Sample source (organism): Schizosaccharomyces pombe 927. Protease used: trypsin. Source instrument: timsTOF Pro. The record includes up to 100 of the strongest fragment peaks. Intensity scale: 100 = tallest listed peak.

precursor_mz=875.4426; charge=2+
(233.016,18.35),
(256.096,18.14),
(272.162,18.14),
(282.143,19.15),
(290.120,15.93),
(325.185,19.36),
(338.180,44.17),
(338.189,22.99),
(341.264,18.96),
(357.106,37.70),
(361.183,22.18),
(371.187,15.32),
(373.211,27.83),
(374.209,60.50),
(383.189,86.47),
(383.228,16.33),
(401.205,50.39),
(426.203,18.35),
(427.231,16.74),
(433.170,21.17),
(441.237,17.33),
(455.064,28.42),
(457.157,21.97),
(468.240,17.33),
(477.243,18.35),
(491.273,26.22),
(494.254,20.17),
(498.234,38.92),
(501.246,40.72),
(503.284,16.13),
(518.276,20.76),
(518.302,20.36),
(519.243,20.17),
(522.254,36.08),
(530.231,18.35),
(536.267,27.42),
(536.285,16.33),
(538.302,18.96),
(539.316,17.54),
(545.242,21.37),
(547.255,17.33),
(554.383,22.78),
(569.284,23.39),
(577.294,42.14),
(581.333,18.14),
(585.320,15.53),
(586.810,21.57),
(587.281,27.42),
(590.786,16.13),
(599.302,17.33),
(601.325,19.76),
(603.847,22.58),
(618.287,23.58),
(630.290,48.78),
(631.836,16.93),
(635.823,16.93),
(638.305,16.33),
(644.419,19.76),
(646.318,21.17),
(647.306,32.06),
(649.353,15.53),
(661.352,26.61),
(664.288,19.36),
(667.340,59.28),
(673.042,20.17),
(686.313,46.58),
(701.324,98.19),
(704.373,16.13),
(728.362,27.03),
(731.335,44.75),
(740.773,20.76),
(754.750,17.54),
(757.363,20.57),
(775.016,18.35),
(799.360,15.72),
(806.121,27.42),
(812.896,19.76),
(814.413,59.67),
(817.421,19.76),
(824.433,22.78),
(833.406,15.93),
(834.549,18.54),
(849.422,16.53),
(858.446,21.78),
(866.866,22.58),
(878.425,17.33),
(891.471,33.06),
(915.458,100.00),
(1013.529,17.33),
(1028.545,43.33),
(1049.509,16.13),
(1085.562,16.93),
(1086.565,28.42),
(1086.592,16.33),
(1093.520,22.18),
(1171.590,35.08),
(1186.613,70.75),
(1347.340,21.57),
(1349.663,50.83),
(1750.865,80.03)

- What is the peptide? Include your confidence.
  EASIYTGITLAEYYR 0.99

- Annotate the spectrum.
  272.16 internal ASI, 338.18 y2, 373.21 a4, 383.19 b4-H2O, 401.21 b4, 501.25 y3, 630.29 y4, 647.31 b6-H2O, 701.32 y5, 814.41 y6, 817.42 b8-H2O, 915.46 y7, 1028.55 y8, 1085.56 y9, 1186.61 y10, 1349.66 y11

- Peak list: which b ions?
  b4.

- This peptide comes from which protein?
  V-type proton ATPase catalytic subunit A (vma1, P31406), residues 332 to 346.